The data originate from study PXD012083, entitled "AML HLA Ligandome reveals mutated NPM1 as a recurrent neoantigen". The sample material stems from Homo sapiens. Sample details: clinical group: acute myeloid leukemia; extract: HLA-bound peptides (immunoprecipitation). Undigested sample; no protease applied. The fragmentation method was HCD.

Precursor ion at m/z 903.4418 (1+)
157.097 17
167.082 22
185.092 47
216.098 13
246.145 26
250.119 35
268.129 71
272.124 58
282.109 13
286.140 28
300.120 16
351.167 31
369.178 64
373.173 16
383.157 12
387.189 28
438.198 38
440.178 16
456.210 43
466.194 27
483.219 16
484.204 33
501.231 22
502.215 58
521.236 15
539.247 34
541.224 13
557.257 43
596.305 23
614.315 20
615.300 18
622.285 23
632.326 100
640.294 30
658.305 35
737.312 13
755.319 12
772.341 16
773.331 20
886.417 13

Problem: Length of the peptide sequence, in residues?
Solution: Number of residues: 9.

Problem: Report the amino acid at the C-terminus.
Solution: L/I (leucine or isoleucine).

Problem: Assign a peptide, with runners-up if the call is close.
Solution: VGDPSTTNL
Conf.: 0.99

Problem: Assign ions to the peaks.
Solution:
632.326	y6
268.129	internal-PST-H2O
369.178	b4
272.124	b3
185.092	internal-PS
557.257	b6
456.210	b5
438.198	b5-H2O
658.305	b7
539.247	b6-H2O
351.167	b4-H2O
640.294	b7-H2O
286.140	internal-PST
387.189	internal-PSTT
246.145	y2
167.082	internal-PS-H2O
501.231	internal-PSTTN
614.315	y6-H2O
615.300	y6-NH3
157.097	b2
300.120	internal-DPS
772.341	b8
886.417	precursor-NH3
282.109	internal-DPS-H2O
216.098	internal-TN
755.319	b8-NH3